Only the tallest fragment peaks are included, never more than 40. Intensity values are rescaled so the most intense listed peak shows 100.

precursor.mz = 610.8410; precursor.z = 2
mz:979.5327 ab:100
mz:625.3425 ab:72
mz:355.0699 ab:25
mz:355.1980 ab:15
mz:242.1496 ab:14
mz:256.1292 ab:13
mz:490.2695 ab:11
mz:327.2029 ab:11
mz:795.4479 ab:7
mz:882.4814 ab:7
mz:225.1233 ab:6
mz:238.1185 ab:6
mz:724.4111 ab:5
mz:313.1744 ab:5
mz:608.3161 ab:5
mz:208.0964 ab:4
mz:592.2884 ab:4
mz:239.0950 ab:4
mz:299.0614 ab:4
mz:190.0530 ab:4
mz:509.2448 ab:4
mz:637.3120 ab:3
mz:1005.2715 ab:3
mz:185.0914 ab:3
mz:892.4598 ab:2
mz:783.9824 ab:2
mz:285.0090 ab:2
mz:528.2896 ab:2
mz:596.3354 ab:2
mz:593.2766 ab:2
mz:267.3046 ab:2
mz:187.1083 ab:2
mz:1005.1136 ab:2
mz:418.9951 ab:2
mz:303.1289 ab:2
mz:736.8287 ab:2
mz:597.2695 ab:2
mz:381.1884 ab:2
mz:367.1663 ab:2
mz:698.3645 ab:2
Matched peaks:
y_4	528.2896
y_5 +P	625.3425
y_5++	313.1744
y_6 +V	724.4111
y_7 +A	795.4479
y_8 +S	882.4814
y_9 +P	979.5327
y_9++	490.2695
b_2 +IQ	242.1496
b_6	596.3354
y_5-NH3	608.3161
b_2-NH3	225.1233
internal PS	185.0914
internal PSA-H2O	238.1185
internal PSA	256.1292
internal PSAV	355.1980
Sequences that fit:
#1 IQPSAVPPQQR (0.99)
PTMs: none
Chemical formula: C53H89N17O16
Mass error: +0.1 ppm
Explained intensity: 75%
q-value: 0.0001
Observed mass: 1219.667 Da

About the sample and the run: Origin (species): Saccharomyces cerevisiae. The sample: material: affinity pull-down eluate. Digestion: trypsin. Analysis was carried out on Orbitrap Fusion Lumos. Multiply charged fragments may be listed at their singly charged m/z, since the data were charge-deconvoluted.